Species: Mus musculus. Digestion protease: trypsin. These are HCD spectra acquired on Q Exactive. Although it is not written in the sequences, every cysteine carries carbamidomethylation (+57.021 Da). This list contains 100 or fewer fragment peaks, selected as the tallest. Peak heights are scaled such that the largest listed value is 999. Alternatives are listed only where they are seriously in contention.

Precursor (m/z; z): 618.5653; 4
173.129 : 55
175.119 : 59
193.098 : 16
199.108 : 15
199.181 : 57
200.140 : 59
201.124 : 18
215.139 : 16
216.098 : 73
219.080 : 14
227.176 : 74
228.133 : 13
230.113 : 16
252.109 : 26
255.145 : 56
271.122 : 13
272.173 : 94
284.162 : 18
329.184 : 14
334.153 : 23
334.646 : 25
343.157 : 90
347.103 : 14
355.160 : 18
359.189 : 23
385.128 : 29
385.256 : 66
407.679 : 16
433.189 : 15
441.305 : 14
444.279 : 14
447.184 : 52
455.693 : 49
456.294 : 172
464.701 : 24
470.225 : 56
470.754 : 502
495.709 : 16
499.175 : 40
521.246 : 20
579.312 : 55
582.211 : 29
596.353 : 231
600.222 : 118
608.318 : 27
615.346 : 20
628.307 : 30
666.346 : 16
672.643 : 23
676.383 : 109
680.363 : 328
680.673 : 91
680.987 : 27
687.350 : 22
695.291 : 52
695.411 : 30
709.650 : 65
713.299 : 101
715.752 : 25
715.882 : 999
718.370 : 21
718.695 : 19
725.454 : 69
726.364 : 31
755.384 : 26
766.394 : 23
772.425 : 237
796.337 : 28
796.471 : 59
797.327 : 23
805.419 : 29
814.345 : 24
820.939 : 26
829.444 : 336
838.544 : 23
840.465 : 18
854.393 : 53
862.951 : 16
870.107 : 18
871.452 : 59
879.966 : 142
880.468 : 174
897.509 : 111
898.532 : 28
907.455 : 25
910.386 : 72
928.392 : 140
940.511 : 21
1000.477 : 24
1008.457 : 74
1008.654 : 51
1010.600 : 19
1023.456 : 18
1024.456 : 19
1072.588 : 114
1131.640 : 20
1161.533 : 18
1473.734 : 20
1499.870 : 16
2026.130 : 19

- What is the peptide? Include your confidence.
  SCHNTLTNIAMRPGLEGYALPR (99%)

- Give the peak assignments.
  175.119 (y1), 200.140 (internal-NI-CO), 215.139 (internal-TL), 216.098 (internal-NT), 228.133 (internal-NI), 252.109 (internal-HN), 255.145 (y2-NH3), 272.173 (y2), 329.184 (internal-NTL), 359.189 (internal-AMR), 385.128 (b3), 385.256 (y3), 407.679 (b7++), 455.693 (b8-H2O++), 456.294 (y4), 464.701 (b8++), 499.175 (b4), 521.246 (b9++), 582.211 (b5-H2O), 600.222 (b5), 672.643 (b18+++), 676.383 (y6), 680.363 (y12++), 695.291 (b6-H2O), 713.299 (b6), 715.882 (y13++), 772.425 (y14++), 796.337 (b7-H2O), 797.327 (b7-NH3), 805.419 (y7), 814.345 (b7), 820.939 (y15-NH3++), 829.444 (y15++), 871.452 (y16-NH3++), 879.966 (y16++), 880.468 (y16++ iso1), 910.386 (b8-H2O), 928.392 (b8), 1008.457 (b18++), 1023.456 (b9-H2O), 1024.456 (b9-NH3), 1072.588 (y10)

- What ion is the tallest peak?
  You are looking at y13++ at m/z 715.882, which corresponds to the last 13 residues (AMRPGLEGYALPR), charge 2+.

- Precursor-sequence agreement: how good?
  The mass error is +4.5 ppm, as the calculated m/z is 618.5625.